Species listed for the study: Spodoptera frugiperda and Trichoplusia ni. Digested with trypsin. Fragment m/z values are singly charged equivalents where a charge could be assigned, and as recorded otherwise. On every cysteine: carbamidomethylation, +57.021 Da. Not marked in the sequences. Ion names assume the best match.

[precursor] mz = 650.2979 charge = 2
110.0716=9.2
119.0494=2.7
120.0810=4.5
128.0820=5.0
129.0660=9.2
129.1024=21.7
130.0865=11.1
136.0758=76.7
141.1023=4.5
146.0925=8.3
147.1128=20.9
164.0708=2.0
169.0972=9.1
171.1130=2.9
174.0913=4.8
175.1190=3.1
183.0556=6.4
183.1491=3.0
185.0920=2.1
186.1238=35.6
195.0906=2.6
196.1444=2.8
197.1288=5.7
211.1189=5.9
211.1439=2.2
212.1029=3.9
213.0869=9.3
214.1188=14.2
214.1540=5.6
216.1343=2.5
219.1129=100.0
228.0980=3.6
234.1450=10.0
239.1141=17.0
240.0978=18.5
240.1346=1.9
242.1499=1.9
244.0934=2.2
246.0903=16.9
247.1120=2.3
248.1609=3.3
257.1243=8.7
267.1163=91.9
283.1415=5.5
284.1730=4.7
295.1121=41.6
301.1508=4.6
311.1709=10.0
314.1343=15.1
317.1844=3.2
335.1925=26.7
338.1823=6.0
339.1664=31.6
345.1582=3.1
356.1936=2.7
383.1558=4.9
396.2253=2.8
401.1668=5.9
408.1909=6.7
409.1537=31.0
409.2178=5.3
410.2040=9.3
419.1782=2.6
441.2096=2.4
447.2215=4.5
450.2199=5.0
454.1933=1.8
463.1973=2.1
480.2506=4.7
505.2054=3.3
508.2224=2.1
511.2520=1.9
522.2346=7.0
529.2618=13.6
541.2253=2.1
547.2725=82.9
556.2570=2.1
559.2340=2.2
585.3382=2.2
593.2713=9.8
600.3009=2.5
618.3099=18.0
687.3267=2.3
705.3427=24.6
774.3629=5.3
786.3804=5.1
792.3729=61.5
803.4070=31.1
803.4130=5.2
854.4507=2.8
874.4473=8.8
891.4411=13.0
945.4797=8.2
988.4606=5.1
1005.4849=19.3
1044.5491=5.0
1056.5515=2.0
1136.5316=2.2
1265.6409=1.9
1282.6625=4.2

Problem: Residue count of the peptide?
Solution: 12 residues long.

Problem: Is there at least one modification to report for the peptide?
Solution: The answer is no.

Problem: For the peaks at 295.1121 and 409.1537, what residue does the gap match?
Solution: Peak-to-peak difference 114.0416; matches asparagine (N), residue mass 114.0429.

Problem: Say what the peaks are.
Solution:
- y1-18, 129.1024
- y1-17, 130.0865
- imm Y, 136.0758
- internal-AP-28, 141.1023
- y1, 147.1128
- internal-AP, 169.0972
- internal-PD-28, 185.0920
- internal-NV-28, 186.1238
- internal-PD, 213.0869
- internal-NV, 214.1188
- y2-18, 216.1343
- y2, 234.1450
- internal-MN, 246.0903
- a2, 267.1163
- internal-NVS-18, 283.1415
- b2, 295.1121
- internal-NVS, 301.1508
- internal-PDT, 314.1343
- y3-18, 317.1844
- y3, 335.1925
- internal-MNV, 345.1582
- internal-PDTS, 401.1668
- b3, 409.1537
- y4, 450.2199
- b4, 508.2224
- y5-18, 529.2618
- y5, 547.2725
- y6-18, 600.3009
- y6, 618.3099
- y7-18, 687.3267
- y7, 705.3427
- y8-18, 774.3629
- y8, 792.3729
- y9, 891.4411
- y10-17, 988.4606
- y10, 1005.4849
- y11, 1136.5316

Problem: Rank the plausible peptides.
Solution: YMNVSSAPDTSK
Chance of being right: 99%
Competing matches: -

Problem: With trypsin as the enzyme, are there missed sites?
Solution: No site was missed.

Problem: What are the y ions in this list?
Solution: y1, y2, y3, y4, y5, y6, y7, y8, y9, y10 and y11.